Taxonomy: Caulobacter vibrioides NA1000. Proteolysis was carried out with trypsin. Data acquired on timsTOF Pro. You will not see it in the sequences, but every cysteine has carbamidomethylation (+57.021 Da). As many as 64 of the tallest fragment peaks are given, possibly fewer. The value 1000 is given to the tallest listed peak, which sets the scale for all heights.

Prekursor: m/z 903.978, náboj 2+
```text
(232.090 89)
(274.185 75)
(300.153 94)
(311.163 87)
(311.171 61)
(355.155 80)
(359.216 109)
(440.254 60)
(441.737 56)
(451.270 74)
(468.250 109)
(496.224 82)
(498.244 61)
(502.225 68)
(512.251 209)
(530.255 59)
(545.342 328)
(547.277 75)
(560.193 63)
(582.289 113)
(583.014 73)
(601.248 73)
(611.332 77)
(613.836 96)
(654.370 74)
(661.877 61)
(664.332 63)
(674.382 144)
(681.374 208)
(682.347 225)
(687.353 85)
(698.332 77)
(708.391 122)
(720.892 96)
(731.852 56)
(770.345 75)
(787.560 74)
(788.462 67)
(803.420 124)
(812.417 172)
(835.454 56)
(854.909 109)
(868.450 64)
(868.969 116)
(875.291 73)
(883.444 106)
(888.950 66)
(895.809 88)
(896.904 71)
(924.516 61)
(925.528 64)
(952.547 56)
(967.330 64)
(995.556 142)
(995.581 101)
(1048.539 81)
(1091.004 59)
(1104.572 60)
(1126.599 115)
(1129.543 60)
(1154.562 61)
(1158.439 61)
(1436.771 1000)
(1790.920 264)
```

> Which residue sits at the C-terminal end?
R (arginine).

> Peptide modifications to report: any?
Modifications to report: none.

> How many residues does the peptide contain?
17 residues in total.

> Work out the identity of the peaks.
274.185,y2 +VR
545.342,y5 +GLT
674.382,y6 +E
924.516,y8 +HL
995.556,y9 +A
1126.599,y10 +M
1436.771,y13 +PNV
868.450,y16(2+) +LAD
468.250,b5
582.289,b6 +N
883.444,b9 +VMA
803.420,y15-NH3(2+)
664.332,b7-NH3
300.153,int(LAD)
311.171,int(PNV)
925.528,y8 13C

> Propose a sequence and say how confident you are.
1) ALADPNVMAHLEGLTVR, almost certain

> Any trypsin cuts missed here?
None.

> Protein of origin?
Leucine--tRNA ligase (leuS, B8GW27), residues 830 to 846.

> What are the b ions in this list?
b5, b6 and b9.

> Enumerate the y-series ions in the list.
y2, y5, y6, y8, y9, y10, y13 and y16.